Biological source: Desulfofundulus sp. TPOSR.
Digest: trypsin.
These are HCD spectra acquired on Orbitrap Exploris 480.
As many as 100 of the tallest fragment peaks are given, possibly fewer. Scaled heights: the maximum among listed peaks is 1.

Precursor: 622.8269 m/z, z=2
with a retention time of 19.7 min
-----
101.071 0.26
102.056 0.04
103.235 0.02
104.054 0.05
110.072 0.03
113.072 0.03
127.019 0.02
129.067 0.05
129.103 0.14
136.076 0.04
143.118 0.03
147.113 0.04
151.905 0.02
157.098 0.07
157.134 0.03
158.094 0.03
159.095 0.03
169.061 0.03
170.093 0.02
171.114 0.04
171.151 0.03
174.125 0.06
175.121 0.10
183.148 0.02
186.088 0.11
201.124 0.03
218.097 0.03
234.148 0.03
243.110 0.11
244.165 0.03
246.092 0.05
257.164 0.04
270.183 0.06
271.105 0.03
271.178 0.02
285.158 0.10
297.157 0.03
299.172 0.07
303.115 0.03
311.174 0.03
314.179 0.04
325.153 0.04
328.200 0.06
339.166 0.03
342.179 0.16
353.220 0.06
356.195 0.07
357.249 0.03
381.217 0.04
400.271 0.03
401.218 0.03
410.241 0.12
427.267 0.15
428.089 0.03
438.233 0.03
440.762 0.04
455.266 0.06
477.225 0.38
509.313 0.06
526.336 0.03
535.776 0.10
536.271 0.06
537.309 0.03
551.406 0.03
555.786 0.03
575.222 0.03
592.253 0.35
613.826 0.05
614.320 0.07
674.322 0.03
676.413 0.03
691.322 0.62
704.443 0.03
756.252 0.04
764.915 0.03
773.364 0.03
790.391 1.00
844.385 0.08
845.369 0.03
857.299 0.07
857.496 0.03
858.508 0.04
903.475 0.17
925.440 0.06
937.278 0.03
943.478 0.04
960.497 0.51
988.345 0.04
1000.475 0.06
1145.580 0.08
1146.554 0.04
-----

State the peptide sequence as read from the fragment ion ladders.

Precursor m/z 622.8269, charge 2+, neutral mass 1243.639 Da.

y series, read from the C-terminus, beginning at water plus a proton (19.018):
y1 175.121: +156.103 = R
y ion 477.225: +302.104 = a stretch of undetermined residues
y ion 592.253: +115.028 = D
y ion 691.322: +99.069 = V
y ion 790.391: +99.069 = V
y ion 903.475: +113.084 = L/I
y ion 960.497: +57.022 = G
y ion 1145.580: +185.083 = a mass that would fit A + N, or G + Q
From the last y ion to the whole peptide (MH+): 99.07 = V

Stepping through the b ions from the N-terminus, beginning from a proton (1.007):
b ion 157.098: +156.091 = a mass that would fit R, or G + V
b ion 285.158: +128.060 = Q
b ion 342.179: +57.021 = G
b ion 455.266: +113.087 = L/I

b 157.098 plus y 1145.580 differs from the neutral mass plus two protons by 57.02 = G

From these steps alone: VGQGLVVD[302.104 Da]R. L is written for L/I.

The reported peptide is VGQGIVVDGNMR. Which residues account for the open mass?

The gap of 302.104 is GNM, calculated 302.105.
Its calculated mass is 1243.634 Da, and the precursor gives 1243.639.

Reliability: 99%
Peak annotations:
Q immonium 101.071
M immonium 104.054
a2 129.103
int GI-CO 143.118
b2 157.098
y1-NH3 158.094
int GI 171.114
y1 175.121
int GQ 186.088
int NM-CO 218.097
int GQG 243.110
int NM 246.092
a3 257.164
int GIV 270.183
b3 285.158
int QGI 299.172
int GNM 303.115
b4-NH3 325.153
b4 342.179
int GQGI 356.195
a5 427.267
b5-NH3 438.233
b5 455.266
y4 477.225
y10-H2O²⁺ 535.776
y10-NH3²⁺ 536.271
b6-NH3 537.309
y5-NH3 575.222
y5 592.253
prec-H2O²⁺ 613.826
prec-NH3²⁺ 614.320
y6 691.322
y7-NH3 773.364
y7 790.391
y8 903.475
y9-NH3 943.478
y9 960.497
y11 1145.580